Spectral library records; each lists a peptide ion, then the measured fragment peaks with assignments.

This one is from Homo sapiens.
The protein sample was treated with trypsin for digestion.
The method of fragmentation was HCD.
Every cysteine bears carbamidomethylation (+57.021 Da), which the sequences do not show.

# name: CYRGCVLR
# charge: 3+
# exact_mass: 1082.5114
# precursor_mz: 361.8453
m/z | RA | Annotation
102.001 | 0.08 | 
104.054 | 0.14 | 
110.072 | 0.11 | 
112.087 | 0.07 | immonium R-NH3
115.087 | 0.07 | 
116.017 | 0.29 | 
120.081 | 0.86 | 
129.103 | 0.31 | 
130.087 | 0.15 | 
132.077 | 0.07 | 
133.043 | 0.19 | a(1)+
136.076 | 0.19 | immonium Y
141.102 | 0.08 | 
147.113 | 0.39 | 
158.093 | 0.14 | y(1)-NH3+
160.079 | 0.07 | 
162.101 | 0.09 | 
167.118 | 0.10 | 
175.119 | 0.57 | y(1)+
199.181 | 0.11 | 
232.092 | 0.07 | b(3)-NH3++
233.165 | 0.17 | 
240.146 | 0.09 | 
244.129 | 0.09 | 
248.161 | 0.17 | 
261.157 | 0.07 | 
271.177 | 0.08 | y(2)-NH3+
272.172 | 0.12 | 
279.080 | 0.11 | 
288.203 | 0.77 | y(2)+
288.654 | 0.07 | 
296.107 | 0.08 | a(2)+
297.659 | 0.08 | 
311.103 | 0.07 | 
312.681 | 0.07 | 
313.685 | 0.27 | 
323.166 | 0.08 | 
333.214 | 0.14 | 
344.670 | 0.08 | 
345.178 | 0.10 | 
355.842 | 0.07 | precursor-H2O+++
372.204 | 0.07 | y(6)-NH3++
380.717 | 0.43 | y(6)++
387.272 | 0.29 | y(3)+
399.211 | 0.14 | 
443.224 | 0.07 | 
461.236 | 0.16 | 
462.248 | 1.00 | y(7)++
463.180 | 0.10 | b(3)-NH3+
480.283 | 0.12 | 
489.254 | 0.10 | 
490.288 | 0.07 | 
517.346 | 0.13 | 
520.198 | 0.15 | b(4)-NH3+
529.310 | 0.25 | 
533.750 | 0.10 | 
537.225 | 0.31 | b(4)+
547.302 | 0.06 | y(4)+
574.321 | 0.08 | 
591.338 | 0.14 | 
604.324 | 0.22 | y(5)+
626.361 | 0.10 | 
652.233 | 0.08 | 
680.228 | 0.16 | b(5)-NH3+
$$$$
Est. probability: 99%

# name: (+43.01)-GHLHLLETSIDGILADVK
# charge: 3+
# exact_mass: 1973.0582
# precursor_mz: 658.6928
m/z | RA | Annotation
102.055 | 0.13 | immonium E
110.071 | 0.17 | immonium H
120.081 | 0.18 | 
129.102 | 0.24 | y(1)-H2O+
130.086 | 0.13 | y(1)-NH3+
131.081 | 0.12 | 
143.118 | 0.11 | internal GI-CO
147.113 | 0.33 | y(1)+
171.076 | 0.14 | internal TS-H2O
171.113 | 0.08 | internal GI
173.128 | 0.27 | internal SI-CO
185.164 | 0.08 | 
189.087 | 0.08 | internal TS
199.180 | 0.07 | internal LL-CO
201.123 | 0.17 | internal SI
227.175 | 0.08 | internal LL
233.164 | 0.12 | 
238.093 | 0.32 | b(2)+
243.134 | 0.09 | internal LE
246.181 | 0.64 | y(2)+
251.150 | 0.12 | internal HL
258.144 | 0.10 | 
284.196 | 0.08 | internal GIL
286.139 | 0.39 | internal IDG
300.154 | 0.28 | internal LAD
301.163 | 0.31 | b(5)++
343.708 | 0.16 | 
351.177 | 0.34 | b(3)+
357.705 | 0.22 | b(6)++
361.208 | 0.27 | y(3)+
364.234 | 0.08 | internal LHL
371.229 | 0.12 | 
392.145 | 0.07 | 
399.224 | 0.21 | internal IDGI
408.229 | 0.10 | 
422.227 | 0.58 | b(7)++
432.245 | 0.40 | y(4)+
460.242 | 0.18 | a(4)+
463.745 | 0.38 | b(8)-H2O++
470.262 | 0.13 | 
472.750 | 0.22 | b(8)++
485.249 | 0.09 | 
488.236 | 0.89 | b(4)+
493.272 | 0.10 | 
498.256 | 0.52 | 
507.261 | 0.29 | b(9)-H2O++
545.329 | 0.55 | y(5)+
558.313 | 0.10 | 
573.325 | 0.12 | a(5)+
585.288 | 0.17 | 
601.320 | 0.88 | b(5)+
671.399 | 0.07 | 
679.380 | 0.09 | 
714.404 | 0.41 | b(6)+
715.431 | 0.71 | y(7)+
800.440 | 0.07 | 
830.461 | 1.00 | y(8)+
843.446 | 0.34 | b(7)+
926.487 | 0.13 | b(8)-H2O+
943.545 | 0.21 | y(9)+
995.504 | 0.19 | 
1013.518 | 0.19 | b(9)-H2O+
1030.578 | 0.15 | y(10)+
1031.568 | 0.10 | 
$$$$
Est. probability: 99%

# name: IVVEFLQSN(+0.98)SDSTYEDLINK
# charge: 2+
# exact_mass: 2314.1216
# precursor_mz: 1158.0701
m/z | RA | Annotation
101.071 | 0.10 | immonium Q
110.072 | 0.09 | 
120.081 | 0.30 | immonium F
129.102 | 0.24 | y(1)-H2O+
136.076 | 0.13 | immonium Y
147.113 | 0.12 | y(1)+
175.119 | 0.06 | 
185.165 | 0.51 | a(2)+
199.144 | 0.13 | internal VV
201.123 | 0.14 | internal VE-CO
213.159 | 1.00 | b(2)+
226.118 | 0.09 | 
227.175 | 0.15 | internal LI
229.118 | 0.59 | internal VE
233.165 | 0.19 | 
242.150 | 0.14 | internal LQ
243.133 | 0.08 | 
244.129 | 0.11 | y(2)-NH3+
249.123 | 0.09 | internal EF-CO
261.156 | 0.56 | y(2)+
277.118 | 0.20 | internal EF
312.227 | 0.28 | b(3)+
315.207 | 0.05 | 
328.186 | 0.22 | internal VVE
342.202 | 0.15 | internal DLI
372.192 | 0.10 | internal EFL-H2O
374.240 | 0.27 | y(3)+
376.186 | 0.50 | internal VEF
389.218 | 0.10 | internal FLQ
390.201 | 0.22 | internal EFL
397.117 | 0.14 | 
408.139 | 0.10 | internal YED
413.275 | 0.15 | a(4)+
430.232 | 0.05 | 
441.270 | 0.42 | b(4)+
461.274 | 0.16 | 
471.260 | 0.05 | 
475.254 | 0.19 | internal VVEF
487.323 | 0.29 | y(4)+
489.270 | 0.54 | internal VEFL
503.286 | 0.09 | 
516.157 | 0.05 | 
543.318 | 0.10 | 
560.340 | 0.17 | a(5)+
588.338 | 0.40 | b(5)+
602.351 | 0.40 | y(5)+
701.424 | 0.08 | b(6)+
731.391 | 0.16 | y(6)+
894.459 | 0.15 | y(7)+
913.301 | 0.05 | 
995.507 | 0.10 | y(8)+
1000.336 | 0.13 | 
1026.390 | 0.11 | 
1082.532 | 0.23 | y(9)+
1113.418 | 0.10 | 
1197.565 | 0.15 | y(10)+
1284.591 | 0.25 | y(11)+
1399.623 | 0.32 | y(12)+
1486.648 | 0.48 | y(13)+
1596.701 | 0.15 | y(14)-H2O+
1597.694 | 0.29 | y(14)-NH3+
1614.740 | 0.14 | 
1727.787 | 0.11 | y(15)+
1874.872 | 0.10 | y(16)+
$$$$
Est. probability: 99%